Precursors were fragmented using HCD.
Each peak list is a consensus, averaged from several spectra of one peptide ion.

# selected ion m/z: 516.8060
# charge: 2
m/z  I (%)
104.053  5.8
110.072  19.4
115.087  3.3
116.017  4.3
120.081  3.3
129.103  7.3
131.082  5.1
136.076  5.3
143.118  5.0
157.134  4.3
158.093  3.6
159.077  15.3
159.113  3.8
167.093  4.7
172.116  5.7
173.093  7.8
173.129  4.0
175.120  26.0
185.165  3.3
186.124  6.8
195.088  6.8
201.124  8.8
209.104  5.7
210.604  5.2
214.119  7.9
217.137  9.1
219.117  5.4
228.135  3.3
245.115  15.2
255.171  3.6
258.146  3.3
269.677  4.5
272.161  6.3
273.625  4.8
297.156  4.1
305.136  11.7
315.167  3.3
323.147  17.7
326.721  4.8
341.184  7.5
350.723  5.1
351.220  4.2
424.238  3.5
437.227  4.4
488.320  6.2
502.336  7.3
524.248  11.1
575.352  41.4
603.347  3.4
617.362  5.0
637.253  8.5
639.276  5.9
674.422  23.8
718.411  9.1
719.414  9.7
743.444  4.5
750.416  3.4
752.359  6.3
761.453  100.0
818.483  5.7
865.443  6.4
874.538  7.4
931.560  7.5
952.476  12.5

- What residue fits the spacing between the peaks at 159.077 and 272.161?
  The two peaks differ by 113.084; this matches leucine or isoleucine (L/I), residue mass 113.084.

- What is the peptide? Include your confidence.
  TGISVSTLVR, 99%

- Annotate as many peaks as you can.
  175.12: y1 | 488.32: y4 | 575.35: y5 | 674.42: y6 | 761.45: y7 | 874.54: y8 | 931.56: y9 | 159.08: b2 | 272.16: b3 | 158.09: y1-NH3 | 743.44: y7-H2O | 341.18: b4-H2O | 131.08: a2 | 173.13: int. IS-CO | 201.12: int. IS | 258.15: int. GIS

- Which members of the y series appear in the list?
  y1, y4, y5, y6, y7, y8 and y9.

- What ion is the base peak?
  The ion y7 gives the peak at m/z 761.453; it corresponds to the last 7 residues (SVSTLVR), charge 1+.

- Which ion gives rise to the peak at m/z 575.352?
  That peak, m/z 575.352, is y5: the last 5 residues (STLVR), charge 1+.